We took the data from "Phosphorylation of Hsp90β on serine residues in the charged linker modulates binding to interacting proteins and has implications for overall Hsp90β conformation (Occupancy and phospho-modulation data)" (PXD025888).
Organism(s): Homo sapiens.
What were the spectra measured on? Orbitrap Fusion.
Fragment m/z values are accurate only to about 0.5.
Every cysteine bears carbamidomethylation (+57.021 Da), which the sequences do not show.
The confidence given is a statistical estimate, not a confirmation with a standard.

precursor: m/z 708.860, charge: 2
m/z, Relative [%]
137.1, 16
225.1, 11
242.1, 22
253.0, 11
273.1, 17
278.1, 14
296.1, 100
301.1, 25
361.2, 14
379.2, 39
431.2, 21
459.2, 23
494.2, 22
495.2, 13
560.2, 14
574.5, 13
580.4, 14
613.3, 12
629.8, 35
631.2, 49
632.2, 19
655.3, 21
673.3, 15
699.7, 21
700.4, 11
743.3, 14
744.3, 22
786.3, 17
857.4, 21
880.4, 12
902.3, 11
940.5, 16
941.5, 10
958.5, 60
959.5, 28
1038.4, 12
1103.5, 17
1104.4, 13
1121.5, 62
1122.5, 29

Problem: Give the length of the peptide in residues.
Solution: It has 12 residues.

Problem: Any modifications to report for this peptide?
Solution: Yes. The peptide carries the following: a heavy SILAC label on K12.

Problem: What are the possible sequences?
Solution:
- TGHYTLIHDHSK[Label:13C(6)15N(2)]	99%

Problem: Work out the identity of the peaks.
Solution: y1-H2O+ at 137.1; y2-NH3+ at 225.1; y2+ at 242.1; b3-H2O+ at 278.1; b3+ at 296.1; y3-H2O+ at 361.2; y3+ at 379.2; a4+ at 431.2; b4+ at 459.2; y4+ at 494.2; b5+ at 560.2; y5-H2O+ at 613.3; y10++ at 629.8; y5+ at 631.2; y5+ isotope at 632.2; b6-H2O+ at 655.3; b6+ at 673.3; parent-H2O++ at 699.7; y6+ at 744.3; b7+ at 786.3; y7+ at 857.4; y8-H2O+ at 940.5; y8+ at 958.5; y8+ isotope at 959.5; b9+ at 1038.4; y9-H2O+ at 1103.5; y9-H2O+ isotope at 1104.4; y9+ at 1121.5; y9+ isotope at 1122.5

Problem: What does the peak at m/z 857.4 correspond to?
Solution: m/z 857.4 is identified as y7+, representing the last 7 residues (LIHDHSK), charge 1+.

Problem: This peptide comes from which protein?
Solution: Prolyl 3-hydroxylase OGFOD1 (OGFOD1, Q8N543), residues 444 to 455.

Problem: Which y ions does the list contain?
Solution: y2, y3, y4, y5, y6, y7, y8, y9 and y10.

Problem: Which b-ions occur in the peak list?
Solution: b3, b4, b5, b6, b7 and b9.